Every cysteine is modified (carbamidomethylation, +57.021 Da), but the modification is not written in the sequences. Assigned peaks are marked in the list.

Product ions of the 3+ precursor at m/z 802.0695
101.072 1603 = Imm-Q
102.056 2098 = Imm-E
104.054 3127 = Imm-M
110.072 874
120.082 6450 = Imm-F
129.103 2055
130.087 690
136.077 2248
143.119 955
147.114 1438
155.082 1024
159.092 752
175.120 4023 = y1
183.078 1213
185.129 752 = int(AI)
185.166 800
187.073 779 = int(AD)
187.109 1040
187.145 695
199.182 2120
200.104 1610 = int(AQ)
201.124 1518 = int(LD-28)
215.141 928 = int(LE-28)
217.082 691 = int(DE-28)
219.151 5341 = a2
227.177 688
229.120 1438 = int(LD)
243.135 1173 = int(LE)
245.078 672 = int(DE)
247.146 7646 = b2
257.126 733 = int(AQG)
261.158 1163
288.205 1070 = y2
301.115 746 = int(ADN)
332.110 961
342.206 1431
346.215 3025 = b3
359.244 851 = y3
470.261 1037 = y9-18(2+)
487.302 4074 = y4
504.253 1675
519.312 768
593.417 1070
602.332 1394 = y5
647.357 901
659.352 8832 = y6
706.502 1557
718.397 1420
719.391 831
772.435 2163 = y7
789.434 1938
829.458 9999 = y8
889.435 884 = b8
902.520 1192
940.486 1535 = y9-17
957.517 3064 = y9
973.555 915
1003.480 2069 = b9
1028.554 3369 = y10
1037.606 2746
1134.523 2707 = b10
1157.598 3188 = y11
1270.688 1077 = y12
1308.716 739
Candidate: VFVLDEADNMLEAQGLGDQAIR, 99%
Precursor mass error: +5.3 ppm
Matched intensity: 72%
Source protein: ATP-dependent RNA helicase DBP5 (DBP5, Q5AJD0)
Protein positions: 293-314
Order not fixed by the main ion series: V1-F2, L4-D8

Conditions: The sample was obtained from Candida albicans. Recorded for this sample: material: isolated mitochondria; extract: FASP trypsin digest. Digestion was done with trypsin. These are HCD spectra acquired on LTQ Orbitrap Elite.